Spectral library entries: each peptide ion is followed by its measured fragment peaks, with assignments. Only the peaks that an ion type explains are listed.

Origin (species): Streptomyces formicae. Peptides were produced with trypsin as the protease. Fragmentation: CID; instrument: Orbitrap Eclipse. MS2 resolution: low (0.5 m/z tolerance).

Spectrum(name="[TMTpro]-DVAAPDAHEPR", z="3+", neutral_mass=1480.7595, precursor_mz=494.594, mz_array=np.array([175.1, 269.7, 272.1, 305.1, 401.2, 411.2, 420.2, 446.7, 472.7, 482.5, 488.6, 519.3, 531.8, 538.3, 590.4, 605.8, 609.3, 661.4, 724.3, 725.2, 821.4, 822.5, 873.4, 874.5, 944.4]), intensity_array=np.array([36, 50, 418, 167, 84, 1000, 112, 166, 34, 90, 165, 90, 132, 125, 377, 718, 62, 790, 79, 35, 319, 79, 75, 33, 38]), ann=["y1", "y4++", "y2", "y5++", "y3", "y7++", "b1", "y8++", "b7++", "y9++", "precursor-H2O+++", "b2", "y10++", "y4", "b3", "b9++", "y5", "b4", "y6", "y6 iso1", "y7", "y7 iso1", "b6", "b6 iso1", "b7"])
Confidence: firm

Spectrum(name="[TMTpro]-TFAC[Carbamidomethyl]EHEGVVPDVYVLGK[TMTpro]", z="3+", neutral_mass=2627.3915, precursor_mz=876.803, mz_array=np.array([451.3, 508.4, 590.3, 618.8, 621.5, 668.3, 717.8, 720.5, 824.4, 883.5, 955.4, 982.6, 1004.4, 1061.0, 1194.7, 1195.7, 1293.8, 1294.8, 1335.6, 1434.7, 1435.7, 1449.8]), intensity_array=np.array([89, 299, 148, 293, 272, 663, 1000, 170, 173, 104, 153, 136, 368, 253, 994, 392, 159, 50, 51, 161, 66, 50]), ann=["y1", "y2", "b7++", "b8++", "y3", "b9++", "b10++", "y4", "b12++", "y5", "b14++", "y6", "b15++", "b16++", "y8", "y8 iso1", "y9", "y9 iso1", "b9", "b10", "b10 iso1", "y11"])
Confidence: firm

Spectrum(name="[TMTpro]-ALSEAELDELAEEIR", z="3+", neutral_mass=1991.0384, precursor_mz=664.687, mz_array=np.array([288.2, 417.2, 418.2, 509.8, 546.2, 547.3, 567.2, 599.3, 617.3, 618.3, 622.8, 632.3, 635.5, 688.4, 705.4, 723.8, 730.5, 788.3, 852.9, 859.4, 860.4, 905.4, 906.5, 909.9, 974.5, 975.5, 1018.6]), intensity_array=np.array([256, 307, 119, 278, 725, 225, 109, 70, 616, 308, 63, 515, 60, 395, 76, 553, 140, 132, 295, 91, 60, 263, 151, 1000, 223, 124, 103]), ann=["y2", "y3", "y3 iso1", "b7++", "y4", "y4 iso1", "b8++", "y5-H2O", "y5", "y5 iso1", "b9-H2O++", "b9++", "y11-H2O++", "b10++", "b4", "b11++", "y6", "b12++", "b13++", "y7", "y7 iso1", "b6", "b6 iso1", "b14++", "y8", "y8 iso1", "b7"])
Confidence: firm